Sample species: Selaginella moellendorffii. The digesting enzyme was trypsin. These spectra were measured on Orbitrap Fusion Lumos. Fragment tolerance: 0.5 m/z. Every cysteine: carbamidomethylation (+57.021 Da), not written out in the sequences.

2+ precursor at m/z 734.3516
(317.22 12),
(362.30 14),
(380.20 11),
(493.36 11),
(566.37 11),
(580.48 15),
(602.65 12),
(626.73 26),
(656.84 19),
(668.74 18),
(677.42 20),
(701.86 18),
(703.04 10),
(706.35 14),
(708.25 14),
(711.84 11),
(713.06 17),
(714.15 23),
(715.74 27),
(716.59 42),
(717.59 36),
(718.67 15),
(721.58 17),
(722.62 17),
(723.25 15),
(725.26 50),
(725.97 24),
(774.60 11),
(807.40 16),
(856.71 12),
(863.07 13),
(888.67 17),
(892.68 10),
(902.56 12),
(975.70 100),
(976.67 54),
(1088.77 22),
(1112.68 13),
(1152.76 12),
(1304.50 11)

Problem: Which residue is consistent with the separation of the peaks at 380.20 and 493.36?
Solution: Taking the difference yields 113.16, in agreement with leucine or isoleucine (L/I), residue mass 113.08.

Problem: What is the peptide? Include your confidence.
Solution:
1) DTYISNGDDAVAVK: high

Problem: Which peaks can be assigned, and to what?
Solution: b3-H2O = 362.30, b3 = 380.20, b4 = 493.36, b5 = 580.48, y6 = 602.65, y12 2+ = 626.73, b6-NH3 = 677.42, y7 = 717.59, y7 13C = 718.67, prec-H2O 2+ = 725.26, y8 = 774.60, y9 = 888.67, y10 = 975.70, y10 13C = 976.67, y11 = 1088.77

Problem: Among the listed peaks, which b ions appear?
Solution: b3, b4 and b5.

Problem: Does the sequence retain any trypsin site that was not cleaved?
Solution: None were missed.

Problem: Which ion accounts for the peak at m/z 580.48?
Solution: The peak at m/z 580.48 is b5: the first 5 residues (DTYIS), charge 1+.